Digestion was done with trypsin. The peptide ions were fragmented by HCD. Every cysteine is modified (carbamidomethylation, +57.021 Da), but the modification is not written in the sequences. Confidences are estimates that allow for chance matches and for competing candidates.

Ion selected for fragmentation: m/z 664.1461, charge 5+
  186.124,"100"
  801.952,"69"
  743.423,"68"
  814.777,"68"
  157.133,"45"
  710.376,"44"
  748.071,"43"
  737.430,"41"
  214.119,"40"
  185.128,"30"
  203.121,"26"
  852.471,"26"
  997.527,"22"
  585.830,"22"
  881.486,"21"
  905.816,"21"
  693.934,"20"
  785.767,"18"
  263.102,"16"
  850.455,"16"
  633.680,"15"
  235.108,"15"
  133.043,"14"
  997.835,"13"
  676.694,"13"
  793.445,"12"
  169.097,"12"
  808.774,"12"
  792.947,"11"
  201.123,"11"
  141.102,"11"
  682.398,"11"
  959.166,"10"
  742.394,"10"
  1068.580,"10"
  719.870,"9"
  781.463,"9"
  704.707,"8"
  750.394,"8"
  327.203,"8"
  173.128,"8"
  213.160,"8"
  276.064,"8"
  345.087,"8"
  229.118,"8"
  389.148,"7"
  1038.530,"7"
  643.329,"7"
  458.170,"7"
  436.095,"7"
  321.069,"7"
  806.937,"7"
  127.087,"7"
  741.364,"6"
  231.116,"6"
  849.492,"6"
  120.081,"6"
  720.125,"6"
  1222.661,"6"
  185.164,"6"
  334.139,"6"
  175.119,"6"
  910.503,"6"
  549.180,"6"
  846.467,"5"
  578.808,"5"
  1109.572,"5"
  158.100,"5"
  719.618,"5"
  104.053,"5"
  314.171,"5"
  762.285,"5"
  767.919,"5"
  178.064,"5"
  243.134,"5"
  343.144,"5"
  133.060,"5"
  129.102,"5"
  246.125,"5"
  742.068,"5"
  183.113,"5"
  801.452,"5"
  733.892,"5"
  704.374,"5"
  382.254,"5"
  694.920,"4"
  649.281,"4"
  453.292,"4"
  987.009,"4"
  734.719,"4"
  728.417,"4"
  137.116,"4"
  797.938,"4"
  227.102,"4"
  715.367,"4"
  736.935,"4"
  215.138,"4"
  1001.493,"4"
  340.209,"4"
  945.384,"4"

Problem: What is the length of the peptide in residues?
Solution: 28 residues.

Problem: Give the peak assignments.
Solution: 186.12 a_2, 743.42 y_6, 814.78 y_21^3, 710.38 y_18^3, 748.07 y_19^3, 214.12 b_2, 852.47 y_22^3, 997.53 y_8-NH3, 585.83 y_9^2, 905.82 y_23^3, 785.77 y_20^3, 633.68 y_16^3, 133.04 Imm-C(cam), 676.69 y_17^3, 201.12 int(IS), 959.17 y_24^3, 742.39 y_12^2, 327.20 b_3, 173.13 int(IS-CO), 213.16 int(VL), 276.06 int(DC), 229.12 int(LD), 389.15 int(LDC), 436.10 int(DCC), 321.07 int(CC), 741.36 int(PTDRRD), 185.16 int(VL-CO), 175.12 y_1, 549.18 int(LDCC), 762.29 b_6, 183.11 int(IS-H2O), 215.14 int(LT), 945.38 b_8-NH3

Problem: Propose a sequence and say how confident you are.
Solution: NVLDCCISLLTESSLKPTDRRDPVLVCR (prob. 99%)

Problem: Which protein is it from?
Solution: Protein-glutamine gamma-glutamyltransferase 4 (TGM4, P49221), residues 187 to 214.

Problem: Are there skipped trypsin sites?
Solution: 2 altogether: after R20 and R21.